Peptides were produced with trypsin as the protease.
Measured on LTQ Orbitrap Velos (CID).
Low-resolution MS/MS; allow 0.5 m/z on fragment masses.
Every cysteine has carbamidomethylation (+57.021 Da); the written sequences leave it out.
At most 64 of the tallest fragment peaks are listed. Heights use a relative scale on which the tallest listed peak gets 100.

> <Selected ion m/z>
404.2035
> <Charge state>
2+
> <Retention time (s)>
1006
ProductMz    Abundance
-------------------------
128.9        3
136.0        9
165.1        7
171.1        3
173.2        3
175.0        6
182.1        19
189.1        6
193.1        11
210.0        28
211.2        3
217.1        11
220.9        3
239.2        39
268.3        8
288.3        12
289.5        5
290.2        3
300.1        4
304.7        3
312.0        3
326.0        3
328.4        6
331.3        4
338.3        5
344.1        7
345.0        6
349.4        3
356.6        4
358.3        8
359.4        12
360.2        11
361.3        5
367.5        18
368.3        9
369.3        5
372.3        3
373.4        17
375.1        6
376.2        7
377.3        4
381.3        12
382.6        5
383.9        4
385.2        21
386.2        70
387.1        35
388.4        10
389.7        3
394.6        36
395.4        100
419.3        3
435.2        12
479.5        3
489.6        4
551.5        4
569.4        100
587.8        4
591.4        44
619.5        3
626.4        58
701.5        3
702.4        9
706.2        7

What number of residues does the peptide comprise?
Its length is 7 residues.

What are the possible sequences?
TDRPVGY (0.99)

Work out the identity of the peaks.
136.0 imm(Y), 182.1 y1, 189.1 a2, 217.1 b2, 239.2 y2, 338.3 y3, 373.4 b3, 395.4 prec-H2O²⁺, 435.2 y4, 569.4 b5, 591.4 y5, 626.4 b6